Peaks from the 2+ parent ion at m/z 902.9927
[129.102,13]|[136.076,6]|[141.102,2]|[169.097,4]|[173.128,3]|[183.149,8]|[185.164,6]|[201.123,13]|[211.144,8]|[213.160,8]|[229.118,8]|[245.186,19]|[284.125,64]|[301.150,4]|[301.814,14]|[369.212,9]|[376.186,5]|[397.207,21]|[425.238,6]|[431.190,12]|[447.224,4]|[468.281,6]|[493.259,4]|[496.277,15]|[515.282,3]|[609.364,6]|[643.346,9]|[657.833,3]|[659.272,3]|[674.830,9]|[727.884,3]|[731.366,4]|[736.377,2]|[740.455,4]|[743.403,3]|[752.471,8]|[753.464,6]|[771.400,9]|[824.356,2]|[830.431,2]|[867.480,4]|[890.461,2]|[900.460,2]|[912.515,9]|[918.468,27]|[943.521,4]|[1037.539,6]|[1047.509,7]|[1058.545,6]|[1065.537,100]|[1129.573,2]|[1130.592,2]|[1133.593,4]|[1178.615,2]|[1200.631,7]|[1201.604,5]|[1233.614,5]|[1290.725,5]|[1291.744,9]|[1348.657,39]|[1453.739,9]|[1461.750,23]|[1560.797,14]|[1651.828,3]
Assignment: KIEGSQQFFPADLVLL
P(correct): 99%
Protein: Glutamate synthase [NADH] (SMACR_02431, A0A8S8ZNE8) | Location: 2005-2020 | Neutral mass: 1803.971 Da | Specificity: one end was not made by the enzyme | Order not shown by the fragments: K1-S5, P10-A11
Annotated peaks:
[129.102,13] ?|[136.076,6] ?|[141.102,2] int PA-CO|[169.097,4] int PA|[173.128,3] ?|[183.149,8] ?|[185.164,6] int LV-CO|[201.123,13] int DL-CO|[211.144,8] ?|[213.160,8] int LV|[229.118,8] int DL|[245.186,19] y2|[284.125,64] int PAD|[301.150,4] ?|[301.814,14] ?|[369.212,9] ?|[376.186,5] ?|[397.207,21] int PADL|[425.238,6] ?|[431.190,12] int FPAD|[447.224,4] ?|[468.281,6] ?|[493.259,4] ?|[496.277,15] int PADLV|[515.282,3] b5|[609.364,6] int PADLVL|[643.346,9] b6|[657.833,3] ?|[659.272,3] ?|[674.830,9] b12^2+|[727.884,3] ?|[731.366,4] b13^2+|[736.377,2] ?|[740.455,4] y7|[743.403,3] a7|[752.471,8] ?|[753.464,6] ?|[771.400,9] b7|[824.356,2] ?|[830.431,2] ?|[867.480,4] ?|[890.461,2] ?|[900.460,2] b8-H2O|[912.515,9] ?|[918.468,27] b8|[943.521,4] ?|[1037.539,6] a9|[1047.509,7] ?|[1058.545,6] ?|[1065.537,100] b9|[1129.573,2] ?|[1130.592,2] ?|[1133.593,4] ?|[1178.615,2] ?|[1200.631,7] ?|[1201.604,5] ?|[1233.614,5] b11|[1290.725,5] ?|[1291.744,9] ?|[1348.657,39] b12|[1453.739,9] ?|[1461.750,23] b13|[1560.797,14] b14|[1651.828,3] ?

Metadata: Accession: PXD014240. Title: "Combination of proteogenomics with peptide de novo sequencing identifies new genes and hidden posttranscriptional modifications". Material from Sordaria macrospora was analysed. Conditions of this sample: strain: R19027 (wild type); genotype: wild type; genome: PRJNA391581; material: mycelium; time: 7 days; medium: BMM liquid medium; method: trypsin digestion, pH 8. The digestion used trypsin.